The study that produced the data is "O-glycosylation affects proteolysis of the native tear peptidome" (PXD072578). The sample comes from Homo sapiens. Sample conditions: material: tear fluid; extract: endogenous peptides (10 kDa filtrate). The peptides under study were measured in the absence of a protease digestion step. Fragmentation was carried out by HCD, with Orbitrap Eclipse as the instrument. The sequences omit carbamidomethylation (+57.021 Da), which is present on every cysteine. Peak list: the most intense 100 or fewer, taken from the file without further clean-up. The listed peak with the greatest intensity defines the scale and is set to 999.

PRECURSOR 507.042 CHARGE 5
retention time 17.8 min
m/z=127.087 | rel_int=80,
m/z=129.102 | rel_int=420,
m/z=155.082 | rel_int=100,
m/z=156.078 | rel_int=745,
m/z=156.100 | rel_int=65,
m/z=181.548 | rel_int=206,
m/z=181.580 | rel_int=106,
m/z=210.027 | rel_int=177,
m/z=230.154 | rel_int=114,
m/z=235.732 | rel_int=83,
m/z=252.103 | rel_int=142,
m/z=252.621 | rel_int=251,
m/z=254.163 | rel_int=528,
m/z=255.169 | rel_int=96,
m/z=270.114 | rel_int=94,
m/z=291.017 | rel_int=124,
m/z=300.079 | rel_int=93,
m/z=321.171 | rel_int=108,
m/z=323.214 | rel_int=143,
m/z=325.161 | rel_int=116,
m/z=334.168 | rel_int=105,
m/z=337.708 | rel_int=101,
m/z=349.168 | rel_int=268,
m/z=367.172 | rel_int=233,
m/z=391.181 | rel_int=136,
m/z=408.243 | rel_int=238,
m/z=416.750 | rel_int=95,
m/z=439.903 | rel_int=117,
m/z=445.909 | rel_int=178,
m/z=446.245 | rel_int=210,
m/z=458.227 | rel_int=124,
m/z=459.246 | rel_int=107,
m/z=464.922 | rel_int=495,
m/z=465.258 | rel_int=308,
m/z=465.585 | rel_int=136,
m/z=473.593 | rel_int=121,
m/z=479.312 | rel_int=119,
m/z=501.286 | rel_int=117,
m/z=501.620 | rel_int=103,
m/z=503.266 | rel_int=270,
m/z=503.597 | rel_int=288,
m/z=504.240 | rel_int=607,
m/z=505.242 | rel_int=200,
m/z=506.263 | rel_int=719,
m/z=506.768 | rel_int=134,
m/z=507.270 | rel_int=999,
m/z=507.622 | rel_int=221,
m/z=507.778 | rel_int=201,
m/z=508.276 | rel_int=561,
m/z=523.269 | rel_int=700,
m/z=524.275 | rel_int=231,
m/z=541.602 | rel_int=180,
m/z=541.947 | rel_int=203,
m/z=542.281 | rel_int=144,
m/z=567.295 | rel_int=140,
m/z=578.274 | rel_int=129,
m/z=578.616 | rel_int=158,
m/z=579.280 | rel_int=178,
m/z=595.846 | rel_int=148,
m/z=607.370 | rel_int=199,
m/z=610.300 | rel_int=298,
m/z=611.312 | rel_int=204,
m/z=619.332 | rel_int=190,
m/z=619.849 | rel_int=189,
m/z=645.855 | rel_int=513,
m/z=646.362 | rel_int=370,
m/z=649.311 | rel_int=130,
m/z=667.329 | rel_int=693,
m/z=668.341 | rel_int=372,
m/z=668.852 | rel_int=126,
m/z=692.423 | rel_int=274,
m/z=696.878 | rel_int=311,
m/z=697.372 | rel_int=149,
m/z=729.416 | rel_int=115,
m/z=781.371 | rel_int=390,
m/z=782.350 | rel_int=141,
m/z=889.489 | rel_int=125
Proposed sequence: RPPGDSGNQDDGPQQRPPKPGGHH, probability 90%
PTMs: none
Theoretical neutral mass: 2530.1810 Da
Cleavages seen: 12 of 23
Order taken from the database: R1-P2, P3-G4, P13-K19, P20-H23
Fragment matches: [(156.078, "y1"), (523.269, "b5"), (667.329, "b7"), (504.240, "y5"), (254.163, "b2"), (464.922, "y13^3"), (781.371, "b8"), (696.878, "y13^2"), (465.258, "y13^3 isotope"), (610.300, "b6"), (503.597, "y14^3 isotope"), (503.266, "y14^3"), (349.168, "int PGGH"), (252.621, "y5^2"), (408.243, "b4"), (524.275, "b5 isotope"), (446.245, "y12^3 isotope"), (611.312, "y11-NH3^2"), (505.242, "y5 isotope"), (541.602, "y15^3"), (445.909, "y12^3"), (323.214, "a3"), (391.181, "b8^2"), (649.311, "b7-H2O"), (479.312, "int RPPK"), (325.161, "b7-H2O^2"), (334.168, "b7^2"), (155.082, "int PG"), (255.169, "b2 isotope"), (127.087, "int PG-CO")]